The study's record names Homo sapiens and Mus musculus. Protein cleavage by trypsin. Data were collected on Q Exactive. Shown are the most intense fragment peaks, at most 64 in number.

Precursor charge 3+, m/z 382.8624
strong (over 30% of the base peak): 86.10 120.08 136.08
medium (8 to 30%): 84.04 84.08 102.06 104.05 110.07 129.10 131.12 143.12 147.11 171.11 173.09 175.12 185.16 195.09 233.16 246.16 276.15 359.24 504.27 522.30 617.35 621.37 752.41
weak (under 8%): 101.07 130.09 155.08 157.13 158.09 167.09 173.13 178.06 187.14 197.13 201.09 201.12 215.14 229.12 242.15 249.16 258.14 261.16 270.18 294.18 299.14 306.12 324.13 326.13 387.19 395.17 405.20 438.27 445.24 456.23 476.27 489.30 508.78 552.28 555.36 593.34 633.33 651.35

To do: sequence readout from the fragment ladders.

Precursor (3+) at m/z 382.8624: neutral mass 1145.565 Da.

y ions, from the C-terminus, starting at water plus a proton (19.018):
y1 175.12: +156.10 = R
y2 246.16: +71.04 = A
y3 359.24: +113.08 = L/I
y4 522.30: +163.06 = Y
y5 621.37: +99.07 = V
y6 752.41: +131.04 = M
Taking the last y ion from MH+ leaves 394.16 = a stretch that the mass alone does not identify

From the N-terminus, the b series, with one proton (1.007) as its origin:
b2 201.09: +200.08 = a mass that would fit A + E
b4 395.17: +194.08 = a mass that would fit G + H

Combined: <200.08><194.08>MVYLAR. These steps give only the mass of each gap. L = Leu or Ile.

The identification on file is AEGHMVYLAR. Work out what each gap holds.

200.08: AE, 200.080 by calculation
194.08: GH, 194.080 by calculation
Whole peptide: calculated 1145.565 Da, measured 1145.565.

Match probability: 0.99
Identified fragments: immonium E-H2O (84.04); immonium L/I (86.10); immonium E (102.06); immonium M (104.05); immonium H (110.07); immonium Y (136.08); y(1)-NH3 (158.09); internal GH-CO (167.09); a(2) (173.09); y(1) (175.12); internal GH (195.09); b(2) (201.09); y(2) (246.16); internal EGH-H2O (306.12); internal EGH (324.13); internal GHM (326.13); y(3) (359.24); b(4) (395.17); y(7)^2 (445.24); y(4) (522.30); y(5) (621.37); y(6) (752.41)